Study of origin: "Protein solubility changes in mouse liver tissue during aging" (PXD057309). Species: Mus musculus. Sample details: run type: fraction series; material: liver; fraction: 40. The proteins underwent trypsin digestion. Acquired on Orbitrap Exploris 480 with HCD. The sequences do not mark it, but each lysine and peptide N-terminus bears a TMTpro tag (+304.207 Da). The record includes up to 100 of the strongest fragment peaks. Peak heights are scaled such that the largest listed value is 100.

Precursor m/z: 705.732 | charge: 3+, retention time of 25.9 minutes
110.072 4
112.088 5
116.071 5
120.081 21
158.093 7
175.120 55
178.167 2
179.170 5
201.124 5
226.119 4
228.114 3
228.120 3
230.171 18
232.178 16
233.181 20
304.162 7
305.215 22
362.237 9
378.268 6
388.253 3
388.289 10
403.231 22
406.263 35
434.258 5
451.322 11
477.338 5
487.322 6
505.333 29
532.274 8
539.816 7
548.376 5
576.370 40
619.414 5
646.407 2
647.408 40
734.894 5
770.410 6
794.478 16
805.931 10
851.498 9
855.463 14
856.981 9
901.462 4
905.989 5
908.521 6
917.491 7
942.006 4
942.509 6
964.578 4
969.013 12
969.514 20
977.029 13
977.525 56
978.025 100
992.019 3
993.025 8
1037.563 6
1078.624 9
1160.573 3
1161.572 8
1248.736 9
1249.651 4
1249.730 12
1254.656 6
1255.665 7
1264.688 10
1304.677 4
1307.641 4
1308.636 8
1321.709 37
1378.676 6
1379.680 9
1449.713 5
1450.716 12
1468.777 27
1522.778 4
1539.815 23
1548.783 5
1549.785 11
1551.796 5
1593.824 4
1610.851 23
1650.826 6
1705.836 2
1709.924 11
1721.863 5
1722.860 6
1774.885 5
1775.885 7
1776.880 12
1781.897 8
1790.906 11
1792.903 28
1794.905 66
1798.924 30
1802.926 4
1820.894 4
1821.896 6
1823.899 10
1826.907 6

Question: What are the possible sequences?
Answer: {"TVAAFGGENKEVER": "confident"}

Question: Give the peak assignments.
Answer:
175.120	y1
304.162	y2
403.231	y3
532.274	y4
964.578	y5
1078.624	y6
539.816	y6^2+
1264.688	y8
1321.709	y9
1468.777	y10
734.894	y10^2+
1539.815	y11
770.410	y11^2+
1610.851	y12
805.931	y12^2+
1709.924	y13
855.463	y13^2+
406.263	b1
505.333	b2
576.370	b3
647.408	b4
794.478	b5
851.498	b6
908.521	b7
1037.563	b8
856.981	b11^2+
158.093	y1-17
1304.677	y9-17
1522.778	y11-17
1593.824	y12-17
487.322	b2-18
378.268	a1
477.338	a2
548.376	a3
619.414	a4
112.088	immonium R-17
120.081	immonium F
305.215	whole tag